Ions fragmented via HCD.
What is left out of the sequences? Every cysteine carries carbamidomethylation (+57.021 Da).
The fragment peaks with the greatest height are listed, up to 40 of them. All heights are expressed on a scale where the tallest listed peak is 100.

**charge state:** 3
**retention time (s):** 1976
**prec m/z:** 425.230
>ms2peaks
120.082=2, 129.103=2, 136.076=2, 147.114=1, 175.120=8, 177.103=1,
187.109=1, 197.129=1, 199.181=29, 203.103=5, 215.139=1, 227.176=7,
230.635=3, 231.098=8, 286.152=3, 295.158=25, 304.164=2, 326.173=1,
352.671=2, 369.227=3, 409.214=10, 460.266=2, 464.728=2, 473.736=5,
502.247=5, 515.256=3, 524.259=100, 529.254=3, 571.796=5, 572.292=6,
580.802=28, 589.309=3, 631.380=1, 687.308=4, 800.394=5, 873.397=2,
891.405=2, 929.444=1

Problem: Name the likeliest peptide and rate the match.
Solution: IITELDERER
How sure: 0.99

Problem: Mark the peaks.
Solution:
ion	m/z
y1	175.120
y2	304.164
y3	460.266
y3++	230.635
y4	589.309
y4++	295.158
y5++	352.671
y6++	409.214
y7++	473.736
y8++	524.259
y9++	580.802
b2	227.176
y2-H2O	286.152
y5-NH3	687.308
y6-NH3	800.394
y7-NH3	929.444
y7-H2O++	464.728
y8-H2O++	515.256
y9-H2O++	571.796
y9-NH3++	572.292
a2	199.181
internal-IT-H2O	197.129
internal-TE-CO	203.103
internal-IT	215.139
internal-TE	231.098

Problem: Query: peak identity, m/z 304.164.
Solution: The signal at m/z 304.164 corresponds to y2, namely the last 2 residues (ER), charge 1+.

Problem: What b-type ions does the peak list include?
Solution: b2.